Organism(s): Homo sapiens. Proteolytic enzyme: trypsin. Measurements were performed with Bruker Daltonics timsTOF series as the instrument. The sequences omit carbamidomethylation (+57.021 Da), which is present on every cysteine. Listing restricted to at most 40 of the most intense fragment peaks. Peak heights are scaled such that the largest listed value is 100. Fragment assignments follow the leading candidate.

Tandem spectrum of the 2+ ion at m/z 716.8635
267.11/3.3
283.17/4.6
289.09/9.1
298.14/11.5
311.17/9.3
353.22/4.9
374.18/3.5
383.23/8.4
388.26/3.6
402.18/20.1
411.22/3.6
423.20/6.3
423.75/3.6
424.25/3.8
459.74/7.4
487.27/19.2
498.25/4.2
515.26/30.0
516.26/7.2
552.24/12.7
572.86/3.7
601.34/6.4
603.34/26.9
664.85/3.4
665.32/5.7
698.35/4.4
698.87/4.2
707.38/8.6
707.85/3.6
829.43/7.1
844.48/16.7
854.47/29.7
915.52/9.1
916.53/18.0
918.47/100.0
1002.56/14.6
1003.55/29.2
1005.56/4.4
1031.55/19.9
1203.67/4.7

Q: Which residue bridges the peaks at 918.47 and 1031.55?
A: Observed 113.08, residue mass 113.08, matched to leucine or isoleucine (L/I).

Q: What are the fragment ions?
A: {"289.09": "b3+", "374.18": "a4+", "402.18": "b4+", "411.22": "y6++", "423.20": "y3+", "459.74": "y7++", "487.27": "a5+", "515.26": "b5+", "552.24": "y4+", "665.32": "y5+", "707.85": "precursor-H2O++", "854.47": "y7-CH4SO+", "918.47": "y7+", "1031.55": "y8+"}

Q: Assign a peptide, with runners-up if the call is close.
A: GACLLPK(fo)IETM(ox)R
Confidence: highly likely